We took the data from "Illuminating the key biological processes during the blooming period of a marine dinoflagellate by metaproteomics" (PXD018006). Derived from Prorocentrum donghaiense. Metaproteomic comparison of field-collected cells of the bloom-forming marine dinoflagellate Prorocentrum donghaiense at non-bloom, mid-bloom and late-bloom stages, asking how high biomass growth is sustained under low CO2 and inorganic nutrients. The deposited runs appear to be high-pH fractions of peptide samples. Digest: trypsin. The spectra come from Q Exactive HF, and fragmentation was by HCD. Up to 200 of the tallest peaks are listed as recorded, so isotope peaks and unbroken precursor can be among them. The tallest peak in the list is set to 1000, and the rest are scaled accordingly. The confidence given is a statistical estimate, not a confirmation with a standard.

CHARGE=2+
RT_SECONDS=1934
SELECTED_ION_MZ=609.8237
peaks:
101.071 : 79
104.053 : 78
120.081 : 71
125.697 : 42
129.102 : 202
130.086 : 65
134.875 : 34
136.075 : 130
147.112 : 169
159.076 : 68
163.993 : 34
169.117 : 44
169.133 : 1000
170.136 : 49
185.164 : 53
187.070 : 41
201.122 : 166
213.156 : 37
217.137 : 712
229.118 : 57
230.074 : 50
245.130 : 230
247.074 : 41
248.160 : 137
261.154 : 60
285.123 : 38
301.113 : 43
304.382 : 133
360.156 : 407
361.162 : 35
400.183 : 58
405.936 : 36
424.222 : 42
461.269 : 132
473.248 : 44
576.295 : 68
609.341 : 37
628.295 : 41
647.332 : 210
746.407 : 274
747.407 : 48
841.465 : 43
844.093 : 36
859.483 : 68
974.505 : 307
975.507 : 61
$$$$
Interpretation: LMDIVADNVTK (0.99)
Precursor error: +0.2 ppm
Bond coverage: 8 of 10
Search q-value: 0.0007
Source protein: Glycerate dehydrogenase (PCOR1329_LOCUS23278, A0ABN9RSF5)
Precursor neutral mass: 1217.633 Da
What each peak is: 217.137: a2 | 360.156: b3 | 974.505: y9 | 746.407: y7 | 245.130: b2 | 647.332: y6 | 129.102: y1-H2O | 147.112: y1 | 201.122: int VT | 248.160: y2 | 461.269: y4 | 104.053: Imm-M | 859.483: y8 | 159.076: int AD-CO | 576.295: y5 | 130.086: y1-NH3 | 975.507: y9 13C | 400.183: int VADN | 229.118: int DI | 230.074: int DN | 747.407: y7 13C | 301.113: int ADN | 841.465: y8-H2O | 187.070: int AD | 247.074: int MD | 361.162: b3 13C